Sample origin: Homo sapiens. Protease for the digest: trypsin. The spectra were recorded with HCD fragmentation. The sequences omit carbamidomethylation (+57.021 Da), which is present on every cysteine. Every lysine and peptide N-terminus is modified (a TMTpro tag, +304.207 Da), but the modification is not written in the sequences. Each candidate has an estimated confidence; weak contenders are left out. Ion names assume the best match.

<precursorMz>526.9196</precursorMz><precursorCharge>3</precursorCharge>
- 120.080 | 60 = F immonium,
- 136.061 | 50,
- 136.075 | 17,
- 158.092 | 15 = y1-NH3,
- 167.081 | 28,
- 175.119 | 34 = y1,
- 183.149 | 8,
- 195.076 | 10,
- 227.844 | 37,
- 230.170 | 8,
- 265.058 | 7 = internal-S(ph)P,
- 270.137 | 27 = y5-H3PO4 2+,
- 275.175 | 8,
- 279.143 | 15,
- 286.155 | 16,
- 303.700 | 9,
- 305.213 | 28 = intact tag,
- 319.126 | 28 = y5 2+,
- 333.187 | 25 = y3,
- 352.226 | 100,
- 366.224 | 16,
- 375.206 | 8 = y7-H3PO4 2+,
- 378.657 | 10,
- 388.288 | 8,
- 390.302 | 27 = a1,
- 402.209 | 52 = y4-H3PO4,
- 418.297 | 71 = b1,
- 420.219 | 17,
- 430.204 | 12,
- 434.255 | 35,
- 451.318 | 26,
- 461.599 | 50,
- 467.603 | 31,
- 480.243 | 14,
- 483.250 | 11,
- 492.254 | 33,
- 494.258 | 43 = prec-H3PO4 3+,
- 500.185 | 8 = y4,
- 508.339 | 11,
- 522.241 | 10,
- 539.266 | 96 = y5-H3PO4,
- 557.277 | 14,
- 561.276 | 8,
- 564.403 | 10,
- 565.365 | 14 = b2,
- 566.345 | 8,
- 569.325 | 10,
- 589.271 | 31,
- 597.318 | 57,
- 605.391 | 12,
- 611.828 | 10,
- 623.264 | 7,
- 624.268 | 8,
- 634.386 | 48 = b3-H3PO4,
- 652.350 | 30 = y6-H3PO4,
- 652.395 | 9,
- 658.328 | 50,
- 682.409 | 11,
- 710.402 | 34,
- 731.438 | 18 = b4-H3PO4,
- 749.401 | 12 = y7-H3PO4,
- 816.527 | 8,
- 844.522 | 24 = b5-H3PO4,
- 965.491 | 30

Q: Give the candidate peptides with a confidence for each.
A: LFS(ph)PLHS(ph)GTR, 0.99

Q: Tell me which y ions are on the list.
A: y1, y3, y4 and y5.

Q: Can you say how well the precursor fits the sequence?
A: The calculated m/z is 526.9182, so the error is +2.6 ppm.

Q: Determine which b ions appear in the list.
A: b1 and b2.

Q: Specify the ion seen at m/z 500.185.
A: The signal at m/z 500.185 corresponds to y4, namely the last 4 residues (SGTR), charge 1+.